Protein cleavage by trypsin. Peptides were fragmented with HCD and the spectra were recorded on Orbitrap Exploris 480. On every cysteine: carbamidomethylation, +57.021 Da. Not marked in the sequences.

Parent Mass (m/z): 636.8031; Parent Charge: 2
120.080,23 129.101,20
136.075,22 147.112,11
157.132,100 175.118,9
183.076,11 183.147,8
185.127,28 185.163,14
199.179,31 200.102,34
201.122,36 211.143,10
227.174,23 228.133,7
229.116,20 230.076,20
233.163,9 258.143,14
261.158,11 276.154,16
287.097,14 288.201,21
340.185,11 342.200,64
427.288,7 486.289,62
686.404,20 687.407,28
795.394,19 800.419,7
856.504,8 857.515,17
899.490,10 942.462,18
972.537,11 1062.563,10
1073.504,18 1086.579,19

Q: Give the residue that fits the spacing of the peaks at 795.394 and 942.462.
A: The separation is 147.068, consistent with phenylalanine (F) at residue mass 147.068.

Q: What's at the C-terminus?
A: R (arginine).

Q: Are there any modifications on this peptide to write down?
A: Modifications to report: none.

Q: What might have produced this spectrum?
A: AQMFGYATDLR 99%

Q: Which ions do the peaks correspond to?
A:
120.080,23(immonium F) 129.101,20(unknown)
136.075,22(immonium Y) 147.112,11(unknown)
157.132,100(unknown) 175.118,9(y1)
183.076,11(b2-NH3) 183.147,8(unknown)
185.127,28(unknown) 185.163,14(unknown)
199.179,31(unknown) 200.102,34(b2)
201.122,36(unknown) 211.143,10(unknown)
227.174,23(unknown) 228.133,7(unknown)
229.116,20(unknown) 230.076,20(unknown)
233.163,9(unknown) 258.143,14(unknown)
261.158,11(unknown) 276.154,16(unknown)
287.097,14(unknown) 288.201,21(y2)
340.185,11(unknown) 342.200,64(unknown)
427.288,7(unknown) 486.289,62(unknown)
686.404,20(unknown) 687.407,28(unknown)
795.394,19(y7) 800.419,7(unknown)
856.504,8(unknown) 857.515,17(unknown)
899.490,10(unknown) 942.462,18(y8)
972.537,11(unknown) 1062.563,10(unknown)
1073.504,18(y9) 1086.579,19(unknown)

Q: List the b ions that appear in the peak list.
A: b2.

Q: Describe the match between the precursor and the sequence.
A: That is an error of -4.1 ppm, since the calculated m/z is 636.8057.

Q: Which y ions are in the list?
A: y1, y2, y7, y8 and y9.